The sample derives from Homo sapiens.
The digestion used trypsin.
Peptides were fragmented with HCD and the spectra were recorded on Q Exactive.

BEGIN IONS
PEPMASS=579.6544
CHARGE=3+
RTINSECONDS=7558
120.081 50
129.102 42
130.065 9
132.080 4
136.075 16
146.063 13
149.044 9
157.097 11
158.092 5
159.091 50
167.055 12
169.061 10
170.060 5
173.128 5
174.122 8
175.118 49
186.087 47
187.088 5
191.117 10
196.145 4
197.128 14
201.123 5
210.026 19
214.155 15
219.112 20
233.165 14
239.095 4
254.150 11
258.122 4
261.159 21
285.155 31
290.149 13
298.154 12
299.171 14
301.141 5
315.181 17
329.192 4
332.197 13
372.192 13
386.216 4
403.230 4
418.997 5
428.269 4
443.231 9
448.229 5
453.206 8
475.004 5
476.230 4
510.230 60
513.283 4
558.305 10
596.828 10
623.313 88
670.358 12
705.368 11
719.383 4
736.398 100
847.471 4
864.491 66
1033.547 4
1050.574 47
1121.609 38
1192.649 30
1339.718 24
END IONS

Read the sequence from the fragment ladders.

At charge 3+, a precursor m/z of 579.6544 gives a neutral mass of 1735.941 Da.

y series, read from the C-terminus, beginning at water plus a proton (19.018):
y1 175.118: +156.100 = R
y2 290.149: +115.031 = D
y3 453.206: +163.057 = Y
y4 510.230: +57.024 = G
y5 623.313: +113.083 = L/I
y6 736.398: +113.085 = L/I
y7 864.491: +128.093 = K
y8 1050.574: +186.083 = W
y9 1121.609: +71.035 = A
y10 1192.649: +71.040 = A
y11 1339.718: +147.069 = F
Beyond the last y ion, up to the whole peptide (MH+): 397.23 = a gap (residues unknown)

We read the b series from the N-terminus, starting from a proton (1.007):
b? 157.097: +156.090 = a mass that would fit R, or G + V
b? 285.155: +128.058 = Q

b 285.155 plus y 1339.718 differs from the neutral mass plus two protons by 113.08 = L/I

So far the sequence reads <gap 156.090>QLFAAWKLLGYDR, with masses in place of the unread parts. L is written for L/I.

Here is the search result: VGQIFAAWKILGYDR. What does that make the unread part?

The gap of 156.090 is VG, calculated 156.090.
The whole peptide comes to 1735.941 Da, against 1735.941 measured.

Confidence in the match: very strong, 99%
Peak annotations:
| m/z | ion |
|---|---|
| 120.081 | imm(F) |
| 129.102 | a2 |
| 136.075 | imm(Y) |
| 157.097 | b2 |
| 158.092 | y1-NH3 |
| 159.091 | imm(W) |
| 175.118 | y1 |
| 186.087 | internal GQ |
| 187.088 | internal GQ isotope |
| 191.117 | internal FA-CO |
| 219.112 | internal FA |
| 233.165 | internal IF-CO |
| 258.122 | internal AW |
| 261.159 | internal IF |
| 285.155 | b3 |
| 290.149 | y2 |
| 299.171 | internal GQI |
| 315.181 | internal WK |
| 332.197 | internal IFA |
| 386.216 | internal AWK |
| 403.230 | internal IFAA |
| 453.206 | y3 |
| 476.230 | internal FAAW |
| 510.230 | y4 |
| 596.828 | y10++ |
| 623.313 | y5 |
| 670.358 | y11++ |
| 736.398 | y6 |
| 847.471 | y7-NH3 |
| 864.491 | y7 |
| 1033.547 | y8-NH3 |
| 1050.574 | y8 |
| 1121.609 | y9 |
| 1192.649 | y10 |
| 1339.718 | y11 |